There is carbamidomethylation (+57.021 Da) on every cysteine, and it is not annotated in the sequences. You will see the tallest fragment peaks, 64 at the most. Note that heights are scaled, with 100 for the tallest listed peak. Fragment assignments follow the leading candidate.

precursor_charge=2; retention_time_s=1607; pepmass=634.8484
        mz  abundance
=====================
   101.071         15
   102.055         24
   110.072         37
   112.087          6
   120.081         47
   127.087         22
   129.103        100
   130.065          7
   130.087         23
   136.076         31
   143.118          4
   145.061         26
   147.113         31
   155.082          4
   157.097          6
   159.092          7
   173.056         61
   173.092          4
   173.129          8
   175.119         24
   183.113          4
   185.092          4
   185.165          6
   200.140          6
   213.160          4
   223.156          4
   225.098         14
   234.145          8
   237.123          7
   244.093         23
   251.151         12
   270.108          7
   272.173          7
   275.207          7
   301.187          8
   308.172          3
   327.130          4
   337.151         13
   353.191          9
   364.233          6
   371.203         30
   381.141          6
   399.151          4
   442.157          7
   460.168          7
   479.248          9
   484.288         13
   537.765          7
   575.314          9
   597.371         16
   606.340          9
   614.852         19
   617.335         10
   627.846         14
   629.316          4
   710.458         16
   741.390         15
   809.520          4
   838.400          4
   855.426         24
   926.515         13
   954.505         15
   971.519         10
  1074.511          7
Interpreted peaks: y1 +K = 147.113, y2 +S = 234.145, y3 +H = 371.203, y4 +I = 484.288, y5 +I = 597.371, y6 +I = 710.458, y7 +V = 809.520, b1 +(carb)-E = 173.056, b2 +A = 244.093, b4 +TD = 460.168, y1-H2O = 129.103, y1-NH3 = 130.087, y3-H2O = 353.191, b3-H2O = 327.130, b4-H2O = 442.157, a1 = 145.061, internal IIH = 364.233, imm(E) = 102.055, imm(H) = 110.072
Proposed peptide: (carb)-EATDVIIIHSK, confident, 99%
Monoisotopic mass: 1267.6772 Da; Error: +4.0 ppm

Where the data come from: Organism: Homo sapiens. Recorded for this sample: material: lung tissue; clinical group: lung squamous cell carcinoma tumor; method: label-free LC-MS/MS, Q Exactive, basic reversed-phase fractionation; fraction: bRPLC fraction 07. The digesting enzyme was trypsin. MS/MS fragmentation: HCD.